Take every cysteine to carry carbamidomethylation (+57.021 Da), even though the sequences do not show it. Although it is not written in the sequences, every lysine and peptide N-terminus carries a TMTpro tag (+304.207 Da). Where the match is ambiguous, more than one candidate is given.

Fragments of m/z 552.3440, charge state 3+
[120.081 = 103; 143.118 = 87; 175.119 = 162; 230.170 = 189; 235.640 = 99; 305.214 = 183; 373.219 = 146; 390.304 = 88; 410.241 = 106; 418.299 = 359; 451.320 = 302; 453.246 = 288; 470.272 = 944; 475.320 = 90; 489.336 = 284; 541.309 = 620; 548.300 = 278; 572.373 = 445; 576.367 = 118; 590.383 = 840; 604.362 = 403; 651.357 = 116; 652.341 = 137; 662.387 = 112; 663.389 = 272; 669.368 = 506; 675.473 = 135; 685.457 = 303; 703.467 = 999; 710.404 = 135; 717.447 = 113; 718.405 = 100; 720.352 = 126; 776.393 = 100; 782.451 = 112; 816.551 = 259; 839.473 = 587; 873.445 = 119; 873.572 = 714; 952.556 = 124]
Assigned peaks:
175.119 y_1 +R
373.219 y_3 +PT
470.272 y_4 +P
235.640 y_4^2
541.309 y_5 +A
669.368 y_6 +Q
782.451 y_7 +L
839.473 y_8 +G
952.556 y_9 +L
418.299 b_1 +L
489.336 b_2 +A
590.383 b_3 +T
703.467 b_4 +L
816.551 b_5 +L
873.572 b_6 +G
453.246 y_4-17
651.357 y_6-18
652.341 y_6-17
572.373 b_3-18
685.457 b_4-18
390.304 a_1
675.473 a_4
410.241 internal LQAP
305.214 whole tag
Top candidate: LATLLGLQAPPTR
Probability correct: 99%
Chemical formula: C69[13C]7H132N18[15N]2O20
Intensity explained: 76%
Bond coverage: 11 of 12
Residues whose order the peaks leave open: P11-T12

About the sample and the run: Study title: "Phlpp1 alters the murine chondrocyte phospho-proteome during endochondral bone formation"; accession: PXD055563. Sample: Mus musculus. Conditions of this sample: material: chondrocytes; extract: total protein (unenriched); fraction: 05. Peptides were produced with trypsin as the protease. Acquisition instrument: Orbitrap Fusion Lumos.